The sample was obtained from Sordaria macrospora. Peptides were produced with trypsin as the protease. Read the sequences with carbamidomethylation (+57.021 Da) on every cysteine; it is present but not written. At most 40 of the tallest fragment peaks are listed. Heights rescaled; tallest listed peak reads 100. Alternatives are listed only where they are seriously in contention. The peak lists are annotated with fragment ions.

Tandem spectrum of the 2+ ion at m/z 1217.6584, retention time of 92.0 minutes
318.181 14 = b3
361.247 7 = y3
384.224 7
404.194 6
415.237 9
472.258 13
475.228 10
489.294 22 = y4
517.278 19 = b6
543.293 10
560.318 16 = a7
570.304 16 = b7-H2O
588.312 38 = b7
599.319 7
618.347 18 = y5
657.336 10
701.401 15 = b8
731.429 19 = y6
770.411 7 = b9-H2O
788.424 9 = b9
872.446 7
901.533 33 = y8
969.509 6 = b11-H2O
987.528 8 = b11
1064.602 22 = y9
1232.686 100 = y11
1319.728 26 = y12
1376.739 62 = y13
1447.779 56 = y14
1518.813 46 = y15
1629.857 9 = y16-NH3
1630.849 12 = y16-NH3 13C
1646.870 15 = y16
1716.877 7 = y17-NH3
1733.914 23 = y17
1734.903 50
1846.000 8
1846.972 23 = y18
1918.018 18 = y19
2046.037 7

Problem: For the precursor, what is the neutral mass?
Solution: 2433.302 Da, where the mass equals 2 times (m/z − 1.00728).

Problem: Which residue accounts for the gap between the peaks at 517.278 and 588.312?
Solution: Between the peaks lies a gap of 71.034, matching alanine (A), for which the residue mass is 71.037.

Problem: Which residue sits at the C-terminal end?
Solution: That is lysine (K).

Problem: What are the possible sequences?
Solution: GFLAGAALSQAAGSPAYGLLEQTIK
Confidence: 99%